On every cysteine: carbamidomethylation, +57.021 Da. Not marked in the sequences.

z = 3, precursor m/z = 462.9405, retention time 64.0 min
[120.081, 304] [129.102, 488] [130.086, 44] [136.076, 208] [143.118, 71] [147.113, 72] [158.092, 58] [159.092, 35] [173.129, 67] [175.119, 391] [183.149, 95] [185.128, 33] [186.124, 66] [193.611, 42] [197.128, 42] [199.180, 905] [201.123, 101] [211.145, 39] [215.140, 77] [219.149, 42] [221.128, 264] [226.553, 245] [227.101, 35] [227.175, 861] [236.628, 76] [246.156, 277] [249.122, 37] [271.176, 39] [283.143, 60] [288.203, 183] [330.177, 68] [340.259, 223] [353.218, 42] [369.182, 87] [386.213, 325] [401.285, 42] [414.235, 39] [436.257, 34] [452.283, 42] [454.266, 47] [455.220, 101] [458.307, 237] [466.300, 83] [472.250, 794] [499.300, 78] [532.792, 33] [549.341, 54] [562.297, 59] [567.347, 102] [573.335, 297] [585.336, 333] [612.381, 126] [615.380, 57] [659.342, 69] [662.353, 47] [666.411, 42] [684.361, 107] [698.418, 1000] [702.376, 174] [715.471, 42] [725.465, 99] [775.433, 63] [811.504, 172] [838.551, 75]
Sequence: TFDGKLILIPNR
How sure: 99%
PTMs: none
Chemical formula: C64H107N17O17
Calculated monoisotopic mass: 1385.8031 Da
Precursor error: -2.5 ppm
Intensity explained: 19%
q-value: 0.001
From protein: Small-conductance mechanosensitive channel (Ferpe_1522, H9UDJ7)
Taxon: Fervidobacterium pennivorans
Measured neutral mass: 1385.800 Da
Annotation: 120.081 is immonium F; 158.092 is y1-NH3; 175.119 is y1; 193.611 is y3²⁺; 221.128 is a2; 249.122 is b2; 369.182 is y3-NH3; 386.213 is y3; 499.300 is y4; 612.381 is y5; 662.353 is b6; 725.465 is y6; 775.433 is b7; 838.551 is y7

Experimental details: The sample was taken from Fervidobacterium pennivorans DSM 9078. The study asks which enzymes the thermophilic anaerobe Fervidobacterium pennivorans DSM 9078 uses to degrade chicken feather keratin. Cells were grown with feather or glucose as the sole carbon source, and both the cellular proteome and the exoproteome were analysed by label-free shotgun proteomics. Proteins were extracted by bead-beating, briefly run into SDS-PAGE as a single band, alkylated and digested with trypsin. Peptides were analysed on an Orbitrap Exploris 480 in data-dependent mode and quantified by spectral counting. Recorded for this sample: strain: DSM 9078; genome: CP003260. Cleavage enzyme: trypsin. MS instrument: Orbitrap Exploris 480.